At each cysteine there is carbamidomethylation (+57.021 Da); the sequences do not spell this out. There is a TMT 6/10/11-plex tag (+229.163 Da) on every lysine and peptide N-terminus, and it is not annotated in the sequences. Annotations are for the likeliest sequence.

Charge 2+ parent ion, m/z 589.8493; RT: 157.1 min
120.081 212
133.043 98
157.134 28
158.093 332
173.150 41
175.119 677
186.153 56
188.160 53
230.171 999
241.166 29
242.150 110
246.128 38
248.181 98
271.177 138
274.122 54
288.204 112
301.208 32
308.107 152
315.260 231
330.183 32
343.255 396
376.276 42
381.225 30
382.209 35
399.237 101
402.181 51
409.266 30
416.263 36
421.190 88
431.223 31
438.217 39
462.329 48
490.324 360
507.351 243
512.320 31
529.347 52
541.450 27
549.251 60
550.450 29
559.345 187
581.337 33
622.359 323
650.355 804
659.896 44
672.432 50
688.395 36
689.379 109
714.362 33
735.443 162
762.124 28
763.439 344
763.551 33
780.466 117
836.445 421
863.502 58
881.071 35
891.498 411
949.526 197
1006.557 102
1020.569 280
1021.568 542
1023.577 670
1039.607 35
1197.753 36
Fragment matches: [(175.12, "y1 +R"), (288.20, "y2 +L"), (416.26, "y3 +Q"), (529.35, "y4 +L"), (689.38, "y5 +C"), (836.45, "y6 +F"), (343.26, "b1 +L"), (490.32, "b2 +F"), (650.36, "b3 +C"), (763.44, "b4 +L"), (891.50, "b5 +Q"), (158.09, "y1-NH3"), (271.18, "y2-NH3"), (399.24, "y3-NH3"), (512.32, "y4-NH3"), (315.26, "a1"), (462.33, "a2"), (622.36, "a3"), (735.44, "a4"), (863.50, "a5"), (581.34, "p-NH3++"), (242.15, "int LQ"), (246.13, "int CL-CO"), (274.12, "int CL"), (308.11, "int FC"), (402.18, "int CLQ"), (421.19, "int FCL"), (549.25, "int FCLQ"), (120.08, "immonium F"), (133.04, "immonium C(cam)"), (230.17, "cleaved tag")]
Best hit: LFCLQLR
Conf.: high
Mods: only the fixed ones
Formula: C51[13C]4H92N13[15N]O12S
Explained intensity: 68%
Cleavages seen: 6 of 6
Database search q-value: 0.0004
From protein: Myeloid cell nuclear differentiation antigen (MNDA, P41218)
Protein positions: 369-375
Organism: Homo sapiens
Order taken from the database: none

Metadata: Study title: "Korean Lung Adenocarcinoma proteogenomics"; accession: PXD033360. The sample is from Homo sapiens. Conditions of this sample: material: lung tissue; clinical group: never-smoker lung adenocarcinoma without EGFR or ALK alteration; extract: tryptic peptides, high-pH reversed-phase fraction, global proteome; fraction: 6. The proteins had been digested by trypsin. Fragmentation was carried out by HCD, with Q Exactive as the instrument.